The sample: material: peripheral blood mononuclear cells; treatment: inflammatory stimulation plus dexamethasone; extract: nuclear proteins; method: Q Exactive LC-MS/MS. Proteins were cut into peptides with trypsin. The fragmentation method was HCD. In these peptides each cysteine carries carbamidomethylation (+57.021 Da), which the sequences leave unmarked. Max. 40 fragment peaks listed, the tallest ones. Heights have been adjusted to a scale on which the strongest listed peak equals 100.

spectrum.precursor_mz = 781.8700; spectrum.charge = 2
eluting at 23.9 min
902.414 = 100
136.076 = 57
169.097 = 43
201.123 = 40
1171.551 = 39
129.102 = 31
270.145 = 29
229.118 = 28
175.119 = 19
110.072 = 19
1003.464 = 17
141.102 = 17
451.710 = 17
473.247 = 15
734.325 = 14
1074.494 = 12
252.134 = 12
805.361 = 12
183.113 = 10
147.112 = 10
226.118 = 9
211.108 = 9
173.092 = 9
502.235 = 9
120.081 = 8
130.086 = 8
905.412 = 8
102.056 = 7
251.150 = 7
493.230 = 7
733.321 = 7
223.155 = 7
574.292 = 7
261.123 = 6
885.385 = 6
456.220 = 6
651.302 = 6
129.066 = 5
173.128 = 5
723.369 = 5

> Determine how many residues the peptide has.
14 residues.

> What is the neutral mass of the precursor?
Evaluating 2 × (m/z − 1.00728) gives 1561.725 Da.

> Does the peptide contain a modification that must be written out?
No, there is none to report.

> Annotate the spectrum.
175.119,y1
473.247,y4
574.292,y5
734.325,y6
805.361,y7
902.414,y8
451.710,y8^2+
1003.464,y9
502.235,y9^2+
1074.494,y10
1171.551,y11
229.118,b2
456.220,y4-NH3
885.385,y8-NH3
493.230,y9-H2O^2+
211.108,b2-H2O
102.056,a1
201.123,a2
141.102,internal-PA-CO
169.097,internal-PA
173.092,internal-AT
252.134,internal-PAT-H2O
261.123,internal-YP
270.145,internal-PAT
136.076,imm(Y)

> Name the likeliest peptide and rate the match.
EVYPATPACTPSNR
Confidence: 0.99

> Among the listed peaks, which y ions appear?
y1, y4, y5, y6, y7, y8, y9, y10 and y11.

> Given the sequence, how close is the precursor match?
Calculated m/z 781.8670 implies an error of +3.8 ppm.

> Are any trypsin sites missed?
Zero missed sites.

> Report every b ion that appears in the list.
b2.